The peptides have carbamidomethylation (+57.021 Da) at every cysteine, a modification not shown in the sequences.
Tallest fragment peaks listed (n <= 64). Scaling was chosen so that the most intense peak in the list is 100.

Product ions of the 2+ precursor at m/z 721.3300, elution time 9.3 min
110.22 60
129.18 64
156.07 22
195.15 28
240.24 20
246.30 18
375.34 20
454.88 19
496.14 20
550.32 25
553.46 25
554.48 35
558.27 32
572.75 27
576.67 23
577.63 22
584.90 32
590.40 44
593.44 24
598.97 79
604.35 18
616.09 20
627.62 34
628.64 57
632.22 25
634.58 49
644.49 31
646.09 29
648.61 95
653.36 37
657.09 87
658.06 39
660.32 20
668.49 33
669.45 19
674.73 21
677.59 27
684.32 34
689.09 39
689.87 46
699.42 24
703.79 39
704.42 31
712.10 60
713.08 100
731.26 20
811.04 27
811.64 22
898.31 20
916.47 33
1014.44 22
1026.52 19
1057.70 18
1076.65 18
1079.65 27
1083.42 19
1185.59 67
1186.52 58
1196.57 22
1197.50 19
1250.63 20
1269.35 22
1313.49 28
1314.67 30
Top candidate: KQCVDHYNEVK, carrying a sodium ion in place of a proton (+21.982 Da) at an undetermined site (confidence 0.90)
Protein match: NADH dehydrogenase [ubiquinone] 1 alpha subcomplex subunit 10, mitochondrial (NDUFA10, O95299); Species: Homo sapiens; Measured neutral mass: 1440.645 Da
Marked peaks:
110.22 60 immonium H
129.18 64 y1-H2O
156.07 22 ?
195.15 28 ?
240.24 20 b2-NH3
246.30 18 y2
375.34 20 y3
454.88 19 y7-H2O 2+
496.14 20 ?
550.32 25 ?
553.46 25 ?
554.48 35 ?
558.27 32 ?
572.75 27 ?
576.67 23 ?
577.63 22 ?
584.90 32 ?
590.40 44 ?
593.44 24 y9 2+
598.97 79 b9 2+
604.35 18 ?
616.09 20 ?
627.62 34 ?
628.64 57 ?
632.22 25 ?
634.58 49 ?
644.49 31 ?
646.09 29 ?
648.61 95 ?
653.36 37 b5
657.09 87 ?
658.06 39 ?
660.32 20 ?
668.49 33 ?
669.45 19 ?
674.73 21 ?
677.59 27 ?
684.32 34 ?
689.09 39 ?
689.87 46 ?
699.42 24 ?
703.79 39 ?
704.42 31 ?
712.10 60 prec-H2O 2+
713.08 100 ?
731.26 20 ?
811.04 27 ?
811.64 22 ?
898.31 20 ?
916.47 33 ?
1014.44 22 ?
1026.52 19 ?
1057.70 18 ?
1076.65 18 ?
1079.65 27 ?
1083.42 19 ?
1185.59 67 y9
1186.52 58 y9 13C
1196.57 22 b9
1197.50 19 b9 13C
1250.63 20 ?
1269.35 22 ?
1313.49 28 y10
1314.67 30 ?

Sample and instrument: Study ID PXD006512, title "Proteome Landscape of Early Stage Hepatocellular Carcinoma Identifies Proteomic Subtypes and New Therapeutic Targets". The sample analysed here came from Homo sapiens. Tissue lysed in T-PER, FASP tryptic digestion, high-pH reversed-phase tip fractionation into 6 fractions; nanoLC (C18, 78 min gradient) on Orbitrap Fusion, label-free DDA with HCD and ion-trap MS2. Enzymatic digestion was performed using trypsin. MS/MS on Orbitrap Fusion, fragmentation by HCD. Fragment tolerance: 0.5 m/z.